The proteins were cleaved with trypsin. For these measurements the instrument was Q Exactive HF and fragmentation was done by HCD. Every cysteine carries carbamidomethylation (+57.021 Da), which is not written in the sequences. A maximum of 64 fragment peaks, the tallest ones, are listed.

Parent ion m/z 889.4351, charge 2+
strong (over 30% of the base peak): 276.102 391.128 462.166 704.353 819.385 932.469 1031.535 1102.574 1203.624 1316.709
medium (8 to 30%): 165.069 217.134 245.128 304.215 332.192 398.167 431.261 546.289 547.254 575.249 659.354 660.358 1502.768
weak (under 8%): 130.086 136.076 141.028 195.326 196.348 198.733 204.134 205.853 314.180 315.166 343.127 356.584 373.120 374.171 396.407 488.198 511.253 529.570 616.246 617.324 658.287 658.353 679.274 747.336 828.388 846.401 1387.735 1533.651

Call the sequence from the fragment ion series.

The precursor at m/z 889.4351, charge 2+, has a neutral mass of 1776.856 Da.

y ladder as read from the C-terminus, with water plus a proton (19.018) as the base:
y2 204.134: +185.116 = possibly G + K
y3 332.192: +128.058 = Q
y4 431.261: +99.069 = V
y5 546.289: +115.028 = D
y6 617.324: +71.035 = A
y7 704.353: +87.029 = S
y8 819.385: +115.032 = tentatively D
y9 932.469: +113.084 = L/I
y10 1031.535: +99.066 = V
y11 1102.574: +71.039 = A
y12 1203.624: +101.050 = T
y13 1316.709: +113.085 = L/I
y14 1387.735: +71.026 = A
y15 1502.768: +115.033 = D
Remaining mass between the last y ion and MH+: 275.09 = possibly M(+15.99) + Q

b series, N-terminal end first, starting from the mass of a proton (1.007):
b2 276.102: +275.095 = possibly M(+15.99) + Q
b3 391.128: +115.026 = D
b4 462.166: +71.038 = A
b5 575.249: +113.083 = L/I
b7 747.336: +172.087 = possibly A + T
b8 846.401: +99.065 = V

Partial sequence: [gap 275.095]DALTAVL[gap 115.032]SADVQ[gap 185.116]. Leu and Ile weigh the same, so both are written L.

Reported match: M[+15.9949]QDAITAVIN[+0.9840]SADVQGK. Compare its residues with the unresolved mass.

275.095: M[+15.9949]Q, 275.094 by calculation
115.032: N[+0.9840], 115.027 by calculation
185.116: GK, 185.116 by calculation
Total: 1776.856 Da calculated, 1776.856 Da from the precursor.

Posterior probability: 99%
What each peak is: 130.086 y1-17; 204.134 y2; 276.102 b2; 314.180 y3-18; 315.166 y3-17; 332.192 y3; 373.120 b3-18; 391.128 b3; 398.167 b4-64; 431.261 y4; 462.166 b4; 511.253 b5-64; 546.289 y5; 547.254 a5; 575.249 b5; 617.324 y6; 658.287 b6-18; 704.353 y7; 747.336 b7; 819.385 y8; 828.388 b8-18; 846.401 b8; 932.469 y9; 1031.535 y10; 1102.574 y11; 1203.624 y12; 1316.709 y13; 1387.735 y14; 1502.768 y15